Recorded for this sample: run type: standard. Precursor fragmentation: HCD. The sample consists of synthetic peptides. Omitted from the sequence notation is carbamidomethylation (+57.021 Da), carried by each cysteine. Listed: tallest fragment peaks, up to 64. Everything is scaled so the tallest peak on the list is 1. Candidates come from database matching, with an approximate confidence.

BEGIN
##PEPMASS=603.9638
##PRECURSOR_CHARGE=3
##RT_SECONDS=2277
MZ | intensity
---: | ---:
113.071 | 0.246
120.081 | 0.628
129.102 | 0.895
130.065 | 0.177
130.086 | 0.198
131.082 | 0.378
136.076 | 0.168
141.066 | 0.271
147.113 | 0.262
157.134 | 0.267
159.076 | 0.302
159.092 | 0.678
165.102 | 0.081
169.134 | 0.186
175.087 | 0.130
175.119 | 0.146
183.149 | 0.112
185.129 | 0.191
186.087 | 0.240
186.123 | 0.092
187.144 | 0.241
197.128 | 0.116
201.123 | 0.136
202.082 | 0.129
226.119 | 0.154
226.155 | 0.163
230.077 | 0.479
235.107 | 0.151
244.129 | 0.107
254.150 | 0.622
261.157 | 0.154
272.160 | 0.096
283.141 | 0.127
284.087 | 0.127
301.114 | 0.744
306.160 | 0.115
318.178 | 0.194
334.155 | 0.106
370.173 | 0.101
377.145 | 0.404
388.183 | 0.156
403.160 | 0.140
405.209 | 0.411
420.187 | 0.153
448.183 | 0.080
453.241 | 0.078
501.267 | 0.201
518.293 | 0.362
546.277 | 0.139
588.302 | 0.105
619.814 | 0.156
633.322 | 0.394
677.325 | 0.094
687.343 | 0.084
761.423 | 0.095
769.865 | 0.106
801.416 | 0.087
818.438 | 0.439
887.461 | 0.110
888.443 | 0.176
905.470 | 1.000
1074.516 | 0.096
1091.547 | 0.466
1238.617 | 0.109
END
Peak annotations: 147.11 y1, 261.16 y2, 131.08 y2^2+, 318.18 y3, 405.21 y4, 518.29 y5, 633.32 y6, 761.42 y7, 818.44 y8, 905.47 y9, 453.24 y9^2+, 1091.55 y10, 546.28 y10^2+, 1238.62 y11, 619.81 y11^2+, 677.33 y12^2+, 769.87 y14^2+, 159.08 b2, 272.16 b3, 129.10 y1-H2O, 130.09 y1-NH3, 244.13 y2-NH3, 388.18 y4-NH3, 501.27 y5-NH3, 801.42 y8-NH3, 887.46 y9-H2O, 888.44 y9-NH3, 1074.52 y10-NH3, 141.07 b2-H2O, 254.15 b3-H2O, 157.13 LA-CO internal, 185.13 LA internal, 186.09 AN internal, 186.12 GK internal, 201.12 LS internal, 202.08 ND-CO internal, 230.08 ND internal, 301.11 AND internal, 306.16 FW-CO internal, 334.16 FW internal, 377.15 NDF internal, 448.18 ANDF internal, 120.08 imm(F), 159.09 imm(W)
Peptide call: GTLANDFWSGKDLSGNK
Confidence: 0.99
Matched intensity: 81%; Bonds covered: 14 of 16; Order not fixed by the main ion series: G1-T2, A4-N5